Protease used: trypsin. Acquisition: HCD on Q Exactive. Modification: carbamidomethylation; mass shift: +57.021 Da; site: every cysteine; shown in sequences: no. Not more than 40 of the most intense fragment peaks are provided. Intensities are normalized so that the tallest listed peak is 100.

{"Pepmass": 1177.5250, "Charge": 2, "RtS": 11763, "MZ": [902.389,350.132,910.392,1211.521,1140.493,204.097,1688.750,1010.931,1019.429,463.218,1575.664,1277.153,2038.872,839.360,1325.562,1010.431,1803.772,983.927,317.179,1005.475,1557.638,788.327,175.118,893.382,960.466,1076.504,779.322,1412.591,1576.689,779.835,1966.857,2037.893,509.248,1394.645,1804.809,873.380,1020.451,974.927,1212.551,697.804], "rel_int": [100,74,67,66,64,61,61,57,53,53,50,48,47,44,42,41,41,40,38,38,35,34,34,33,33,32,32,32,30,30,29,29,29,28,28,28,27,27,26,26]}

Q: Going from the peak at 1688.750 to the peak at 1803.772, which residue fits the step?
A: Here the gap is 115.022, a match for aspartate (D) with its residue mass of 115.027.

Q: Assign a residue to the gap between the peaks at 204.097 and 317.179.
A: The step is 113.082; leucine or isoleucine (L/I) has residue mass 113.084 and matches it.

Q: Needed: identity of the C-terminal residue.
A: A, that is, alanine.

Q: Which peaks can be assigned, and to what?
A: b18^2+ 902.389, internal DYA 350.132, b10 910.392, b13 1211.521, b12 1140.493, y2 204.097, b17 1688.750, b20-17^2+ 1010.931, b20^2+ 1019.429, internal IDYA 463.218, b16 1575.664, b9 839.360, b14 1325.562, b20-18^2+ 1010.431, b18 1803.772, b19^2+ 983.927, y3 317.179, b16-18 1557.638, b16^2+ 788.327, b10-17 893.382, b16-18^2+ 779.322, b15 1412.591, b16-17^2+ 779.835, b19 1966.857, b20 2037.893, b5 509.248, b19-18^2+ 974.927, b15-18^2+ 697.804

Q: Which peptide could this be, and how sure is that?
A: SNHGLSGDAATEANSYIDYAINA - 99%

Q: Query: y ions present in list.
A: y2 and y3.